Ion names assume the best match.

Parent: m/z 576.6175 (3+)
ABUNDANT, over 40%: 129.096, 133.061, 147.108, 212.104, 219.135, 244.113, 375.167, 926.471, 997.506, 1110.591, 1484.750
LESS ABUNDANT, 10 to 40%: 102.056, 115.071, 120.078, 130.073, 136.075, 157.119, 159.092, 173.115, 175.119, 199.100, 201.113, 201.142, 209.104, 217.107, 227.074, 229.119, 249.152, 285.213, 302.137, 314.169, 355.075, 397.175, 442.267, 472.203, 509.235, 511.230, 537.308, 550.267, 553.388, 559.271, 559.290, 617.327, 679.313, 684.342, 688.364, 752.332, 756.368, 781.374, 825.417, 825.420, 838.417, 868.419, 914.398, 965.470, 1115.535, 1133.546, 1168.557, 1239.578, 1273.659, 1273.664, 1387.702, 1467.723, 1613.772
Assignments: {"immonium E": 102.06, "immonium Y": 136.08, "int. PNY": 375.17, "int. PNYIA": 559.29, "y6": 617.33, "y7": 688.36, "y8": 825.42, "y9": 926.47, "y10": 997.51, "y11": 1110.59, "y12": 1273.66, "y13": 1387.70, "y14-NH3": 1467.72, "y14": 1484.75}
Interpretation: DQPNYIATHAGENAVK
Posterior probability: 99%
Formula: C74H114N22O26 | Monoisotopic mass: 1726.8275 Da | Matched intensity: 28% | Bonds covered: 9 of 15 | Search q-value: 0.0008 | Precursor neutral mass: 1726.831 Da

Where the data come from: Peptides were produced with trypsin as the protease.